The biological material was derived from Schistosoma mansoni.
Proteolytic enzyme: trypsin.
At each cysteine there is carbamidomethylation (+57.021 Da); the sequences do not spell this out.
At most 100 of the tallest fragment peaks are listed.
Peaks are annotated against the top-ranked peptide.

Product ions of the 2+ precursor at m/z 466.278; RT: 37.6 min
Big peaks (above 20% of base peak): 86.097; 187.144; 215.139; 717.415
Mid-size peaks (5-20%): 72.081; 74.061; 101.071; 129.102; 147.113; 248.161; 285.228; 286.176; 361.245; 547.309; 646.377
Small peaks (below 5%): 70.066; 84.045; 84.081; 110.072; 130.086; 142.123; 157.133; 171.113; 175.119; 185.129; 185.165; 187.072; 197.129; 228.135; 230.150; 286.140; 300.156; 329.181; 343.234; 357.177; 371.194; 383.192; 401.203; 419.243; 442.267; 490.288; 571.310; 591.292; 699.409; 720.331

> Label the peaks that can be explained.
72.081 [imm V]; 74.061 [a1]; 84.045 [imm E-H2O]; 84.081 [imm K-NH3]; 86.097 [imm L/I]; 129.102 [y1-H2O]; 130.086 [y1-NH3]; 147.113 [y1]; 157.133 [internal LA-CO]; 171.113 [internal AV]; 185.129 [internal LA]; 187.072 [internal GE]; 187.144 [a2]; 197.129 [b2-H2O]; 215.139 [b2]; 228.135 [internal AVG]; 230.150 [y2-H2O]; 248.161 [y2]; 286.140 [internal VGE]; 286.176 [b3]; 300.156 [internal GEL]; 343.234 [y3-H2O]; 357.177 [internal AVGE]; 361.245 [y3]; 401.203 [internal GELT]; 442.267 [b5]; 490.288 [y4]; 547.309 [y5]; 571.310 [b6]; 646.377 [y6]; 699.409 [y7-H2O]; 717.415 [y7]

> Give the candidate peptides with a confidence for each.
TLAVGELTK (confidence 99%)

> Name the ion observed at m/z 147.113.
Ion: y1. m/z: 147.113. Corresponds to the last residue (K), charge 1+.

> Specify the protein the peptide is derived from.
Pyruvate carboxylase (A0A3Q0KND4), residues 1071 to 1079; number of other genes with the same peptide: 1.